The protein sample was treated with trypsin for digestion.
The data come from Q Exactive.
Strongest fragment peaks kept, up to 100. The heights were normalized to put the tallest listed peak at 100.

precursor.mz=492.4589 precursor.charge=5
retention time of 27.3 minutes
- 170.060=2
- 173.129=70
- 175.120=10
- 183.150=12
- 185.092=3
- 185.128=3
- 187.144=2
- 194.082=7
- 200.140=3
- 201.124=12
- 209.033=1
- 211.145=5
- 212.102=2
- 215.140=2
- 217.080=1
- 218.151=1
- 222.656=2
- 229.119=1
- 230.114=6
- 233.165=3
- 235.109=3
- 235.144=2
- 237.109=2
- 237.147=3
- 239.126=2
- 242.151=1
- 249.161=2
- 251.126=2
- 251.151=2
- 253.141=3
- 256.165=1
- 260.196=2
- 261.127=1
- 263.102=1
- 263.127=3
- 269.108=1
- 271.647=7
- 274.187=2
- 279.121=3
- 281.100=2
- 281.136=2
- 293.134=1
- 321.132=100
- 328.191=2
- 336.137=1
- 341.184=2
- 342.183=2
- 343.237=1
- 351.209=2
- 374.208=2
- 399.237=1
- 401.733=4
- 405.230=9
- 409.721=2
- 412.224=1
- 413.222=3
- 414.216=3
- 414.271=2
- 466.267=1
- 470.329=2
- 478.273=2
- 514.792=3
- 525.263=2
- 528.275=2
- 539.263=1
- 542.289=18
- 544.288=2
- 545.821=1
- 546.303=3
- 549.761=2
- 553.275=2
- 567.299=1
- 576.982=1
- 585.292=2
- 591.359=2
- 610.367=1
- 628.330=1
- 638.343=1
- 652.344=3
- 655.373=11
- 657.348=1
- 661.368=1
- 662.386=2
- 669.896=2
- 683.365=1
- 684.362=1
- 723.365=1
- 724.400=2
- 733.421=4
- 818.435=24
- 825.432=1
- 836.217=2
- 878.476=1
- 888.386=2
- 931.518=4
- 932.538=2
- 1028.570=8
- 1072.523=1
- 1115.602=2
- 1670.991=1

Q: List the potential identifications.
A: SLSAALDTHGKDFSPIYIHMVR
P(correct): 0.99

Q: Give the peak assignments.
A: a2 173.129 | y1 175.120 | PI-CO internal 183.150 | SP internal 185.092 | AL internal 185.128 | b2 201.124 | PI internal 211.145 | SAA-H2O internal 212.102 | LD internal 229.119 | SAA internal 230.114 | FS internal 235.109 | IH internal 251.151 | AAL internal 256.165 | DF internal 263.102 | HM internal 269.108 | y4^2+ 271.647 | y2 274.187 | y5^2+ 328.191 | b4-H2O 341.184 | PIY internal 374.208 | y3 405.230 | y6^2+ 409.721 | b5-H2O 412.224 | YIH internal 414.216 | y7^2+ 466.267 | y8^2+ 514.792 | y4-NH3 525.263 | y4 542.289 | y14^3+ 567.299 | y5-NH3 638.343 | y5 655.373 | y6 818.435 | y7 931.518 | y8 1028.570 | y9 1115.602

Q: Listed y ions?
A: y1, y2, y3, y4, y5, y6, y7, y8, y9 and y14.